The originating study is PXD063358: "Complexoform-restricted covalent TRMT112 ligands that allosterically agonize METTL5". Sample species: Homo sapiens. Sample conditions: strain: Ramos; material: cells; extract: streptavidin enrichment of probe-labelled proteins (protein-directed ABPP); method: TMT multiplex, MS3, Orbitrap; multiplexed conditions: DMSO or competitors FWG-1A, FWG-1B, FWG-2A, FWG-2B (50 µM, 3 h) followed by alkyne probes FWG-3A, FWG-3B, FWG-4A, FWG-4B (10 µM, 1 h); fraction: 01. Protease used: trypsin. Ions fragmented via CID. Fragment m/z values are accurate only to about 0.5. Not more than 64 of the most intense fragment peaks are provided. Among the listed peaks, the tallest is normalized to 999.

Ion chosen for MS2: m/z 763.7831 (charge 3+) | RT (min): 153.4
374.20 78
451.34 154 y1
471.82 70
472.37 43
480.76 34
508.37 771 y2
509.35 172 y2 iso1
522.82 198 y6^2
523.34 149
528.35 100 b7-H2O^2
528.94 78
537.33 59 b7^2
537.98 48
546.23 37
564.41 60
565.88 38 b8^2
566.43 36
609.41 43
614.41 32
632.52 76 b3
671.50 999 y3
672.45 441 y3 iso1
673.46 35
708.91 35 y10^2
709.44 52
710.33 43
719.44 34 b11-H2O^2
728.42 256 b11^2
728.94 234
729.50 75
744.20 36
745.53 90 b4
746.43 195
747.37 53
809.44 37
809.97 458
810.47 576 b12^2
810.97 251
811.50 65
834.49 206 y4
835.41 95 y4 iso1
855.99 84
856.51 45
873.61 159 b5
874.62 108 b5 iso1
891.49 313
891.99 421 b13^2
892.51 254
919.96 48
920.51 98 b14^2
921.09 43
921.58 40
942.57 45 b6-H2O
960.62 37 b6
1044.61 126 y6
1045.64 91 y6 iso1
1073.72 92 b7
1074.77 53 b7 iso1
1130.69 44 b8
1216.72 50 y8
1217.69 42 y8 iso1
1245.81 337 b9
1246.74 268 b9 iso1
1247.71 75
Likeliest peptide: [TMTpro]-LTILQSLGDPLYYGK[TMTpro]
Est. probability: 0.99
Calculated monoisotopic mass: 2288.3277 Da | Mass error: -0.1 ppm | Share of listed intensity explained: 67% | Cleavages seen: 11 of 14 | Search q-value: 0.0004 | Organism: Homo sapiens | Precursor neutral mass: 2288.327 Da | Order not shown by the fragments: L1-I3, P10-L11